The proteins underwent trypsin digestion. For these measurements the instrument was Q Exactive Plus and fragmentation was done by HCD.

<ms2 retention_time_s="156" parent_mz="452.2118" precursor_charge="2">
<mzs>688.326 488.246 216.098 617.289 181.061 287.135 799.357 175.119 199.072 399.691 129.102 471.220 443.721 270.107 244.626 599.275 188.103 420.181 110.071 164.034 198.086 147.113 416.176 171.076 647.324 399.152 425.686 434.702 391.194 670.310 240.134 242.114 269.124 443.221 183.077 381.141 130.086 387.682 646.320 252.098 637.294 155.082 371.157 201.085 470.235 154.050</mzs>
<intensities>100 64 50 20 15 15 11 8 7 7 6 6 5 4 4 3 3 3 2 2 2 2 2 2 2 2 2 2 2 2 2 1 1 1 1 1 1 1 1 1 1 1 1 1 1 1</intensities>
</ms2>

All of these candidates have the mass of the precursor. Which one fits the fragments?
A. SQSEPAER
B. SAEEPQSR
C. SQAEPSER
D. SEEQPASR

SQAEPSER, option C. How many b and y ions does each candidate match? 3 for A, 1 for B, 9 for C and 1 for D.

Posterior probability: 99%
Labelled peaks: [(688.326, "y6"), (488.246, "y4"), (216.098, "b2"), (617.289, "y5"), (287.135, "b3"), (799.357, "y7-NH3"), (175.119, "y1"), (199.072, "b2-NH3"), (399.691, "y7-H2O 2+"), (471.220, "y4-NH3"), (270.107, "b3-NH3"), (244.626, "y4 2+"), (599.275, "y5-H2O"), (188.103, "a2"), (198.086, "b2-H2O"), (416.176, "b4"), (399.152, "b4-NH3"), (391.194, "y3"), (670.310, "y6-H2O"), (269.124, "b3-H2O"), (183.077, "AE-H2O internal"), (201.085, "AE internal"), (470.235, "y4-H2O")]